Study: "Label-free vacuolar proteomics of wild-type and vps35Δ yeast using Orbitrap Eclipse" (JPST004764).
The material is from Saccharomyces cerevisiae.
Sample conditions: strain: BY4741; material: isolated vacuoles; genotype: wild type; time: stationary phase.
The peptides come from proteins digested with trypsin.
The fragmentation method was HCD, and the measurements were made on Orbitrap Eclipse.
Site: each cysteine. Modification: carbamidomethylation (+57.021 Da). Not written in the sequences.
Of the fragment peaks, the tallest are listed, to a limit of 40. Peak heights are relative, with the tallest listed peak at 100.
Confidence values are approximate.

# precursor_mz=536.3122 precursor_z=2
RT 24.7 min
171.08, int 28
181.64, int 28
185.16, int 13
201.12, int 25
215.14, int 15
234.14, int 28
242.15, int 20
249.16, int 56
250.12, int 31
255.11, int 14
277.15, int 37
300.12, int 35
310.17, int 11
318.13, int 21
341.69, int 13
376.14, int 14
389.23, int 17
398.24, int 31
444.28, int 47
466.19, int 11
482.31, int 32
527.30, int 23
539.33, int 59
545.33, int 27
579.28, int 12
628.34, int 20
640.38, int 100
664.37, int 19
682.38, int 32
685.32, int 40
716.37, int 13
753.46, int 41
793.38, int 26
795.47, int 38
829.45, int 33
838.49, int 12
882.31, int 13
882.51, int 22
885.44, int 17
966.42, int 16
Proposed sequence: YLLHTPISK
Confidence: secure
Other contenders: nothing close
Modified residues: none | Precursor error: -2.4 ppm | Intensity explained: 37% | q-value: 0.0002 | Stretches of unproven order: Y1-L2, P6-I7, S8-K9
Ions assigned: 234.14: y2, 249.16: a2, 277.15: b2, 341.69: y6^2+, 389.23: y7-H2O^2+, 398.24: y7^2+, 444.28: y4, 527.30: b4, 545.33: y5, 628.34: b5, 664.37: y6-H2O, 682.38: y6, 795.47: y7, 838.49: b7